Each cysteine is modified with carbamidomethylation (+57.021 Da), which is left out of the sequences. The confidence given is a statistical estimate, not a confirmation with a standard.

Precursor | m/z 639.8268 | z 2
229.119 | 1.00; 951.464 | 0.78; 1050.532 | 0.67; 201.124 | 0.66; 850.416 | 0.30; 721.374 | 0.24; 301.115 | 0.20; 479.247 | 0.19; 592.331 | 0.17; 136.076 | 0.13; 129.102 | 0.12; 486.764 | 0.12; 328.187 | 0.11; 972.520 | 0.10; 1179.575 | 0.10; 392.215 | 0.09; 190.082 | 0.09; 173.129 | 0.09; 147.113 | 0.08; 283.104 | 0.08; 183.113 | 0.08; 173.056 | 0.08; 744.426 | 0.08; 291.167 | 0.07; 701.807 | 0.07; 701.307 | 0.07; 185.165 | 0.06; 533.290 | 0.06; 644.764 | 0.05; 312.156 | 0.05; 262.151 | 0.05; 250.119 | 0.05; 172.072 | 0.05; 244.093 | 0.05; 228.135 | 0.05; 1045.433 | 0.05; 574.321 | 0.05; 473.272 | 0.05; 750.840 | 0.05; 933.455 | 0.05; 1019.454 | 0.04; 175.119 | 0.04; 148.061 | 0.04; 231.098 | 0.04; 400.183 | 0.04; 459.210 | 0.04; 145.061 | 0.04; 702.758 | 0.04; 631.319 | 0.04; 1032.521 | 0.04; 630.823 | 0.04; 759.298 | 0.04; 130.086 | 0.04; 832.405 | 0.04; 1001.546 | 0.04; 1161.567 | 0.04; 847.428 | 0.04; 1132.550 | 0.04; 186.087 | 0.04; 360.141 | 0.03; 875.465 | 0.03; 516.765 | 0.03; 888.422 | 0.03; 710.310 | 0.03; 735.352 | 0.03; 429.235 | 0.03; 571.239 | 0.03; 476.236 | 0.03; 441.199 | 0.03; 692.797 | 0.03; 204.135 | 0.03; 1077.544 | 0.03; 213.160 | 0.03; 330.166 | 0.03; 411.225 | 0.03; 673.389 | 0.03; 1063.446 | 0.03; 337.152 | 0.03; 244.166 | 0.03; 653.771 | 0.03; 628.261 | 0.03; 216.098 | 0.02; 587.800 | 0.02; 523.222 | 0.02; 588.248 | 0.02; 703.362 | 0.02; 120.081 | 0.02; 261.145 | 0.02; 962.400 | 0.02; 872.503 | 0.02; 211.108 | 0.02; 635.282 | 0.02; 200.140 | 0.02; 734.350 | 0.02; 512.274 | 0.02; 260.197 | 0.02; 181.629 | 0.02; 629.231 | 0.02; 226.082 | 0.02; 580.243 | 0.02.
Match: VEVTEELSTSGK, probability 99%
Modifications: none
Molecular formula: C53H91N13O23
Error: +3.1 ppm
Matched intensity: 64%
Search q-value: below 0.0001
Measured neutral mass: 1277.639 Da
Marked peaks:
129.102	y1-H2O
130.086	y1-NH3
145.061	int SG
147.113	y1
201.124	a2
204.135	y2
211.108	b2-H2O
229.119	b2
231.098	int TE
291.167	y3
312.156	int EVT-H2O
328.187	b3
330.166	int EVT
360.141	int TEE
392.215	y4
411.225	b4-H2O
429.235	b4
459.210	int EVTE
476.236	y9^2
479.247	y5
516.765	y10-H2O^2
574.321	y6-H2O
592.331	y6
630.823	precursor-H2O^2
631.319	precursor-H2O^2 13C
703.362	y7-H2O
721.374	y7
832.405	y8-H2O
850.416	y8
933.455	y9-H2O
951.464	y9
1032.521	y10-H2O
1050.532	y10
1161.567	y11-H2O
1179.575	y11

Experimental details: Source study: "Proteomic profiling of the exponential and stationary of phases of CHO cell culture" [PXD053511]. Source species: Cricetulus griseus. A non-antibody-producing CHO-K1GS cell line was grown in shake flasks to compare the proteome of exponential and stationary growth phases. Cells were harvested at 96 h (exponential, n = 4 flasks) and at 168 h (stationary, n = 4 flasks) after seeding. Recorded for this sample: strain: CHO-K1GS (non-antibody producing); material: cell pellet; medium: CD FortiCHO with 4 mM L-glutamine; treatment: cycloheximide before harvest; dose: 100 µg/ml for 5 min; time: 96 h (exponential phase). The digest was prepared with trypsin. Precursors were fragmented using HCD; instrument: Orbitrap Eclipse.